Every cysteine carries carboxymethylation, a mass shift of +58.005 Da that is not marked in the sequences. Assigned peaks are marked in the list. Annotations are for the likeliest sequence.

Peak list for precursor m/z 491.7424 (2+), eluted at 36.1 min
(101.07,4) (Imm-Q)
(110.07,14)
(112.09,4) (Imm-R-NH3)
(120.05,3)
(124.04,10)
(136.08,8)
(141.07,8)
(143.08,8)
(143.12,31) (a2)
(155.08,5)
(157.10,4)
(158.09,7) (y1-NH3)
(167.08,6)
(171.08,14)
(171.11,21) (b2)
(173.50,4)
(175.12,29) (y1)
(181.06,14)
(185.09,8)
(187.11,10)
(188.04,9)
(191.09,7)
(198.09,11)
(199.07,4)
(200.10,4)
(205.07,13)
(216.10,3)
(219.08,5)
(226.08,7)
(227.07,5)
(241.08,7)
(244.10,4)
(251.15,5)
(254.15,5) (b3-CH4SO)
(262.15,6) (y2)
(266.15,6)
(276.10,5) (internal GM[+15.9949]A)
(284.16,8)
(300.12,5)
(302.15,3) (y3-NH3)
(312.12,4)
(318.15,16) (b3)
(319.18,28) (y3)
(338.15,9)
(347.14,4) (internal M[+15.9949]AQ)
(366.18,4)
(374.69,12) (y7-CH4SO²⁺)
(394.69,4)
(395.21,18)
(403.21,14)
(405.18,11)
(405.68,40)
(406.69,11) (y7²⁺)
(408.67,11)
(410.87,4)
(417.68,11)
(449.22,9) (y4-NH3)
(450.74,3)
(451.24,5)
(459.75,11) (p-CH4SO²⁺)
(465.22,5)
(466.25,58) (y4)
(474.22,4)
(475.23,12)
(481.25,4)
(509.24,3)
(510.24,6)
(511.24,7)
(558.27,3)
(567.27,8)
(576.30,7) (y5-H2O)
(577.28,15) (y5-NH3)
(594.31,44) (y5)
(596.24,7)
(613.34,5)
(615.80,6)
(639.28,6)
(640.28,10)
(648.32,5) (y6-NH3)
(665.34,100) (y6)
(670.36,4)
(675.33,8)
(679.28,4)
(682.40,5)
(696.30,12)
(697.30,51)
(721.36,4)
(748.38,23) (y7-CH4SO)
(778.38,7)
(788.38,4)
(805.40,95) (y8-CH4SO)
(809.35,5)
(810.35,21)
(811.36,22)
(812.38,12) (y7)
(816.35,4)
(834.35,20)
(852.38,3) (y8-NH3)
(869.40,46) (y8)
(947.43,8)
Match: IGM[+15.9949]AQFGSR (confident, 99%)
Modified residues: oxidation on M3
Elemental formula: C41H67N13O13S
Mass error: +0.0 ppm
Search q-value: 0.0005

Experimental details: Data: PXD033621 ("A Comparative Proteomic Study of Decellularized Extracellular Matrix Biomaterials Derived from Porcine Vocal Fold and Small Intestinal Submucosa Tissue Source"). Sampled organism(s): Sus scrofa. Experimental condition: material: small intestinal submucosa; treatment: decellularized (commercial). Enzyme used for proteolysis: trypsin. What were the spectra measured on? Orbitrap Fusion.